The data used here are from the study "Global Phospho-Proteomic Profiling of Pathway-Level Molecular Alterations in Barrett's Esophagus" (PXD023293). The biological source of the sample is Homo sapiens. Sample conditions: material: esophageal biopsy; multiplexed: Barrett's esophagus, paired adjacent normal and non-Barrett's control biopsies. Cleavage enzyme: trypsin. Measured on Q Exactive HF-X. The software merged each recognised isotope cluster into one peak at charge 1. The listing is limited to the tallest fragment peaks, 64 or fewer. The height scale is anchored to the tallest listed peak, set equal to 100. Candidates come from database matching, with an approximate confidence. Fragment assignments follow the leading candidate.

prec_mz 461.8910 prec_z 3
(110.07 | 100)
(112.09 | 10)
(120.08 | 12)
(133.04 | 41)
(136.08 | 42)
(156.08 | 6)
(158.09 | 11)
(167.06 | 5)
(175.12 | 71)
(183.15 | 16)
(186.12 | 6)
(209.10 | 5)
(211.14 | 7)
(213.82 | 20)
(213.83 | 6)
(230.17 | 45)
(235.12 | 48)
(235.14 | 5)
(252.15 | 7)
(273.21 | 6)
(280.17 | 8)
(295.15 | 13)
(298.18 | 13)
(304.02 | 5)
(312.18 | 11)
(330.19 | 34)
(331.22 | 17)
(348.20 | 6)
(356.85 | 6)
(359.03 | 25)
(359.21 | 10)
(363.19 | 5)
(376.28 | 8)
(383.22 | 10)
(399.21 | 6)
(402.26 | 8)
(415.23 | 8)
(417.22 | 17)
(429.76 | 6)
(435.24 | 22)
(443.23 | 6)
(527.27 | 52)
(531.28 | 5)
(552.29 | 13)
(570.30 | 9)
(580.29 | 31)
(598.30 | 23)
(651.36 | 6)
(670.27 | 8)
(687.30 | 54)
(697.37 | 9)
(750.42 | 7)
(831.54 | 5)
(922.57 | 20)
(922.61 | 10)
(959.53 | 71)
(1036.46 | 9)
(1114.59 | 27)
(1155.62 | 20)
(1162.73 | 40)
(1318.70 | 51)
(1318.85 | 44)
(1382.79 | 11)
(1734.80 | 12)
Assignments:
ion	m/z
y1 +R	175.12
y2 +H	312.18
y3 +A	383.22
y5 +SG	527.27
y6 +C[+57.0215]	687.30
y9 +SYV	1036.46
b2 +HP	235.12
b3 +I	348.20
b4 +S	435.24
b5 +Y	598.30
b6 +V	697.37
y1-NH3	158.09
y2-NH3	295.15
y6-NH3	670.27
b3-H2O	330.19
b4-H2O	417.22
b5-H2O	580.29
a5	570.30
PI-CO internal	183.15
AH internal	209.10
PI internal	211.14
PIS-H2O internal	280.17
PIS internal	298.18
imm. H	110.07
imm. R-NH3	112.09
imm. C(cam)	133.04
imm. Y	136.08
Rank 1: HPISYVC[+57.0215]SGAHR (prob. 0.99)
Modifications: carbamidomethylation on C7
Chemical formula: C59H90N20O17S
Calculated mass: 1382.6514 Da
Precursor error: -0.1 ppm
Share of listed intensity explained: 54%
Bond coverage: 9 of 11